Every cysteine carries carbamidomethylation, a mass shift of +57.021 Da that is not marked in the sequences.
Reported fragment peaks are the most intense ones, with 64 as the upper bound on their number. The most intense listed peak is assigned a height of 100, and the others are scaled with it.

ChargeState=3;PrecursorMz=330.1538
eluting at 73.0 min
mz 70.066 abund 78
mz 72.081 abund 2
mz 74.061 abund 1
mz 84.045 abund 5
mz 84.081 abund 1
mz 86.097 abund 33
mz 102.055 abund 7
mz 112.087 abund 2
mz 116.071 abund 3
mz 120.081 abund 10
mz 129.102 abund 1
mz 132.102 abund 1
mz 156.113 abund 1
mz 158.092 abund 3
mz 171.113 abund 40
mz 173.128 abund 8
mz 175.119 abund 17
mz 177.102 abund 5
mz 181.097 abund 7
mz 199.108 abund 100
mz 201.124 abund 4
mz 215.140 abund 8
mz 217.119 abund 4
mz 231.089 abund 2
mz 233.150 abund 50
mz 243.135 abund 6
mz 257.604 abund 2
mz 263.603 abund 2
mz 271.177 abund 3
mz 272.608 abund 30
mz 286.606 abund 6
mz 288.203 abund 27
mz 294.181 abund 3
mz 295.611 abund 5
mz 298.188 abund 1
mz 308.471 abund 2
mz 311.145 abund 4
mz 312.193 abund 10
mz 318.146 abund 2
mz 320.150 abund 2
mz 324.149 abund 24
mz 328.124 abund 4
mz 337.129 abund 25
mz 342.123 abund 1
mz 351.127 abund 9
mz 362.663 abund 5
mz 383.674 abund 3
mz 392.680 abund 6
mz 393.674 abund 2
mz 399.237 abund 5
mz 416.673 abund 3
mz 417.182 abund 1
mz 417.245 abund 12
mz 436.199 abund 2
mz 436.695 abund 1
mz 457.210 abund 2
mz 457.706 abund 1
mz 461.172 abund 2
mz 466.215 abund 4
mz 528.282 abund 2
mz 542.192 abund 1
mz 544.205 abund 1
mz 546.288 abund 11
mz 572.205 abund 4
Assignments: 175.12 -> y1 +R; 288.20 -> y2 +L; 417.25 -> y3 +E; 392.68 -> y6^2 +SLE[Cation:Ca]; 466.22 -> y7^2 +F; 311.15 -> y7^3; 572.21 -> b5; 158.09 -> y1-NH3; 271.18 -> y2-NH3; 399.24 -> y3-H2O; 383.67 -> y6-H2O^2; 457.21 -> y7-H2O^2; 177.10 -> a2; 544.21 -> a5; 324.15 -> parent-H2O^3; 84.05 -> E-H2O immonium; 86.10 -> L/I immonium; 102.06 -> E immonium; 112.09 -> R-NH3 immonium; 120.08 -> F immonium
Rank 1: GFSLEELR with a calcium ion in place of two protons (+37.947 Da) (unlocalised)
Probability: 90%
Other contenders: none
Protein: Large ribosomal subunit protein eL13 (RPL13, P26373)
Position in protein: 75-82
Organism: Homo sapiens
Observed mass: 987.440 Da

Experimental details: Sample: Homo sapiens. Proteins were cut into peptides with trypsin. MS instrument: Q Exactive HF | fragmentation: HCD.